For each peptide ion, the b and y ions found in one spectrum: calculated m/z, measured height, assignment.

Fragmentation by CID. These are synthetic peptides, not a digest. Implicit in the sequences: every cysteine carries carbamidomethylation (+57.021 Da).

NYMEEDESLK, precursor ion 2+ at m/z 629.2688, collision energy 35
260.197	6 y_2
278.114	218 b_2
296.153	1 y_5 2+
347.229	42 y_3
409.154	195 b_3
425.195	1 y_7 2+
476.271	39 y_4
490.716	31 y_8 2+
538.197	65 b_4
572.247	108 y_9 2+
591.298	90 y_5
667.239	27 b_5
720.341	160 y_6
782.266	19 b_6
849.384	472 y_7
911.309	23 b_7
980.424	1000 y_8
998.341	11 b_8
1111.425	21 b_9
1143.487	5 y_9

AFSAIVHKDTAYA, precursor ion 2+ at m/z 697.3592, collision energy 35
219.113	35 b_2
253.118	71 y_2
306.145	47 b_3
324.155	30 y_3
377.182	69 b_4
403.196	13 y_7 2+
425.203	32 y_4
485.261	50 b_9 2+
490.266	107 b_5
509.272	36 y_9 2+
535.785	97 b_10 2+
540.230	22 y_5
571.304	180 b_11 2+
588.306	263 y_11 2+
589.334	133 b_6
652.835	1000 b_12 2+
661.841	748 y_12 2+
668.325	241 y_6
726.393	126 b_7
805.384	331 y_7
854.488	52 b_8
904.452	275 y_8
969.515	57 b_9
1017.536	99 y_9
1070.563	137 b_10
1088.573	35 y_10
1141.600	136 b_11
1175.605	60 y_11

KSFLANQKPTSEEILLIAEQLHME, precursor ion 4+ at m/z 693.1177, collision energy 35
216.134	1 b_2
238.647	1 b_4 2+
265.126	1 y_4 2+
274.166	1 b_5 2+
279.101	40 y_2
306.512	1 b_8 3+
329.155	31 y_5 2+
331.187	3 b_6 2+
363.203	1 b_3
393.676	7 y_6 2+
395.216	3 b_7 2+
416.160	217 y_3
429.195	25 y_7 2+
444.570	3 b_12 3+
459.264	6 b_8 2+
476.287	6 b_4
485.737	66 y_8 2+
525.279	38 b_14 3+
529.244	177 y_4
542.279	31 y_9 2+
547.324	10 b_5
558.314	5 b_10 2+
562.974	260 b_15 3+
598.821	15 y_10 2+
600.668	424 b_16 3+
601.830	43 b_11 2+
638.363	462 b_17 3+
657.302	110 y_5
661.015	11 y_17 3+
661.367	11 b_6
662.042	140 b_18 3+
666.351	14 b_12 2+
703.701	2 y_18 3+
705.056	128 b_19 3+
719.884	2 y_12 2+
730.873	60 b_13 2+
741.716	15 y_19 3+
765.395	5 y_20 3+
784.405	5 y_13 2+
785.437	381 b_21 3+
786.345	508 y_6
787.415	395 b_14 2+
789.425	18 b_7
803.089	2 y_21 3+
827.921	9 y_14 2+
843.957	506 b_15 2+
852.112	11 y_22 3+
857.382	299 y_7
874.804	125 b_23 3+
878.445	3 y_15 2+
900.499	1000 b_16 2+
917.520	18 b_8
957.041	450 b_17 2+
970.466	117 y_8
991.019	4 y_17 2+
992.559	156 b_18 2+
1014.573	1 b_9
1057.081	45 b_19 2+
1083.550	27 y_9
1115.621	1 b_10
1121.110	132 b_20 2+
1147.589	1 y_20 2+
1177.652	4 b_21 2+
1196.634	3 y_10
1202.653	1 b_11
1246.181	3 b_22 2+
1277.665	1 y_22 2+
1311.702	1 b_23 2+
1331.695	1 b_12
1438.761	1 y_12

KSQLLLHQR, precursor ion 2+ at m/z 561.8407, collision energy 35
175.119	67 y_1
216.134	42 b_2
229.142	17 b_4 2+
277.164	6 y_4 2+
303.178	76 y_2
342.226	86 b_6 2+
344.193	15 b_3
390.248	28 y_6 2+
410.756	13 b_7 2+
440.236	146 y_3
454.277	31 y_7 2+
457.277	66 b_4
474.785	44 b_8 2+
497.793	320 y_8 2+
553.320	1000 y_4
570.361	13 b_5
666.405	152 y_5
683.445	70 b_6
779.489	115 y_6
820.504	53 b_7
907.547	69 y_7
948.562	41 b_8
994.579	91 y_8

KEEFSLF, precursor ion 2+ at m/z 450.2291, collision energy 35
166.086	374 y_1
258.145	4 b_2
279.170	57 y_2
311.148	1 b_5 2+
366.202	32 y_3
367.690	19 b_6 2+
387.187	38 b_3
513.271	43 y_4
534.256	53 b_4
621.288	82 b_5
642.313	13 y_5
734.372	1000 b_6
771.356	1 y_6

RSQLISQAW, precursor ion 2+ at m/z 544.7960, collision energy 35
205.097	308 y_1
243.145	1 b_4 2+
244.140	9 b_2
276.134	223 y_2
299.687	10 b_5 2+
343.203	5 b_6 2+
372.199	26 b_3
404.193	48 y_3
407.233	18 b_7 2+
442.751	333 b_8 2+
485.283	82 b_4
491.225	741 y_4
598.367	1000 b_5
604.309	64 y_5
685.399	97 b_6
717.393	23 y_6
813.458	306 b_7
845.452	9 y_7
884.495	818 b_8
932.484	1 y_8

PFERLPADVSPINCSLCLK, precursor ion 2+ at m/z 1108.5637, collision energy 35
374.171	7 b_3
420.228	45 y_3
513.274	12 b_9 2+
530.272	81 b_4
533.312	24 y_4
552.781	2 y_9 2+
596.297	2 y_10 2+
605.317	5 b_11 2+
620.344	36 y_5
643.356	80 b_5
661.859	4 b_12 2+
703.344	7 y_12 2+
718.880	6 b_13 2+
740.409	8 b_6
780.374	59 y_6
787.389	7 y_14 2+
798.896	7 b_14 2+
811.446	68 b_7
842.412	15 b_15 2+
894.417	113 y_7
898.954	18 b_16 2+
921.982	176 y_16 2+
926.473	1000 b_8
978.969	33 b_17 2+
986.503	42 y_17 2+
1007.501	20 y_8
1025.542	196 b_9
1060.037	18 y_18 2+
1112.573	54 b_10
1191.586	185 y_10
1209.626	9 b_11
1290.654	695 y_11
1322.710	118 b_12
1405.681	48 y_12
1436.753	79 b_13
1476.719	7 y_13
1573.771	153 y_14
1596.784	23 b_14
1683.816	20 b_15
1686.855	33 y_15
1796.900	87 b_16
1842.956	3 y_16
1956.931	7 b_17
1971.999	1 y_17